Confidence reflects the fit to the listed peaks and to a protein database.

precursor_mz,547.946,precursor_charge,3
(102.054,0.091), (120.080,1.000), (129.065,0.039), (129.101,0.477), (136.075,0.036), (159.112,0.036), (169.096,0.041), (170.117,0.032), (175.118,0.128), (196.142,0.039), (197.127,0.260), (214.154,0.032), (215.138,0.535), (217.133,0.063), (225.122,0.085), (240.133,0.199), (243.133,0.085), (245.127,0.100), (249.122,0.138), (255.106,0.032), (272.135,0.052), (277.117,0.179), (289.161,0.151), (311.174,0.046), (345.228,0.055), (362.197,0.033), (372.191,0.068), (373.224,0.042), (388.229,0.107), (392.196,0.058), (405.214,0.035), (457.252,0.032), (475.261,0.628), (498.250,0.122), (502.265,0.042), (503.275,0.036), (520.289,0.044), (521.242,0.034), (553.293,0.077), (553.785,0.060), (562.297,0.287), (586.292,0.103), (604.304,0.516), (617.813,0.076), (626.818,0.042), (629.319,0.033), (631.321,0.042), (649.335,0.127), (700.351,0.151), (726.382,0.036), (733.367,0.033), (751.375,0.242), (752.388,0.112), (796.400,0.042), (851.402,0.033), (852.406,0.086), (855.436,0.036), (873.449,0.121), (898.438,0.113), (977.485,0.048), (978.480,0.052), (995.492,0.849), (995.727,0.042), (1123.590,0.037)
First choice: ELFEKPFFESVNR
P(correct): 99%
Mods: none
Elemental formula: C77H112N18O22
Calculated mass: 1640.8199 Da
Explained intensity: 77%
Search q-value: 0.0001
Peaks accounted for: y1 at 175.118, y2 at 289.161, y3 at 388.229, y4 at 475.261, y5 at 604.304, y6 at 751.375, y7 at 898.438, y8 at 995.492, y8++ at 498.250, y9 at 1123.590, y9++ at 562.297, y10++ at 626.818, y11++ at 700.351, b2 at 243.133, y2-NH3 at 272.135, y4-H2O at 457.252, y5-H2O at 586.292, y6-H2O at 733.367, y8-H2O at 977.485, y9-H2O++ at 553.293, y9-NH3++ at 553.785, y10-H2O++ at 617.813, b2-H2O at 225.122, b3-H2O at 372.191, b6-H2O at 726.382, b7-H2O at 873.449, a1 at 102.054, a2 at 215.138, internal PF-CO at 217.133, internal PF at 245.127, internal FE-CO at 249.122, internal FE at 277.117, internal KPF at 373.224, internal PFF at 392.196, internal FEK at 405.214, internal FEKP at 502.265, internal KPFF at 520.289, imm(F) at 120.080, y8-H2O 13C at 978.480

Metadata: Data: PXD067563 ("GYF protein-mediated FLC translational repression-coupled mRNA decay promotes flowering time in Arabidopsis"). In terms of species, the sample is from Arabidopsis thaliana. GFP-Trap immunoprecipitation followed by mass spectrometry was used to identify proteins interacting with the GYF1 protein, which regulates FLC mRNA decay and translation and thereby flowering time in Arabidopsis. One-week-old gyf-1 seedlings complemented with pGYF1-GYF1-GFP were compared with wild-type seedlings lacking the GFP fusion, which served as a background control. Sample conditions: material: seedlings; time: 1 week old; genotype: wild type; treatment: GFP-Trap pull-down; extract: GFP-Trap immunoprecipitate, on-bead digest. The peptides result from digestion with trypsin. Measured on Orbitrap Eclipse (HCD).